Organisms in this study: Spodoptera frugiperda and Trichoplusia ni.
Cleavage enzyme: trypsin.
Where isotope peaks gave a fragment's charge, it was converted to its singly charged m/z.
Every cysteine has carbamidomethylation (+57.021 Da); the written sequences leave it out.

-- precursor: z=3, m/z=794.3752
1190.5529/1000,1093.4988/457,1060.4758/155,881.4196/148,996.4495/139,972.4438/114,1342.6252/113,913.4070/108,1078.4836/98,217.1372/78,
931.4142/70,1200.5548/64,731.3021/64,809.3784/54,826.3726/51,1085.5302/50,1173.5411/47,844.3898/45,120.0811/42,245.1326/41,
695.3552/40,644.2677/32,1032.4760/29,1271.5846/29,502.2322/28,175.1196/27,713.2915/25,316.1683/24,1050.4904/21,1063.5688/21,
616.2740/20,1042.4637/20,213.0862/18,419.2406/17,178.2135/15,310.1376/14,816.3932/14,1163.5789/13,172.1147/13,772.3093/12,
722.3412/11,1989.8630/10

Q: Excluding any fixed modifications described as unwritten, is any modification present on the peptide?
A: No reportable modification.

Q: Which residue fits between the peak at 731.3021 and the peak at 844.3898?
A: Taking the difference yields 113.0877, in agreement with leucine or isoleucine (L/I), residue mass 113.0841.

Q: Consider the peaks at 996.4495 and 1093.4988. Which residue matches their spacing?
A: Between the peaks lies a gap of 97.0493, matching proline (P), for which the residue mass is 97.0528.

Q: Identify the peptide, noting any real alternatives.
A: FETEHSISFIPPDGEFELMR [high]

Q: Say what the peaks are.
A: 1190.55 -> y10 | 1093.50 -> y9 | 1060.48 -> b9-H2O | 881.42 -> y7 | 996.45 -> y8 | 913.41 -> b8-H2O | 1078.48 -> b9 | 217.14 -> internal-LM-CO | 931.41 -> b8 | 731.30 -> b6 | 826.37 -> b7-H2O | 844.39 -> b7 | 120.08 -> imm(F) | 245.13 -> internal-LM | 695.36 -> y5 | 644.27 -> b5 | 175.12 -> y1 | 713.29 -> b6-H2O | 1050.49 -> a9 | 616.27 -> a5 | 213.09 -> internal-PD | 419.24 -> y3 | 310.14 -> internal-PPD | 816.39 -> a7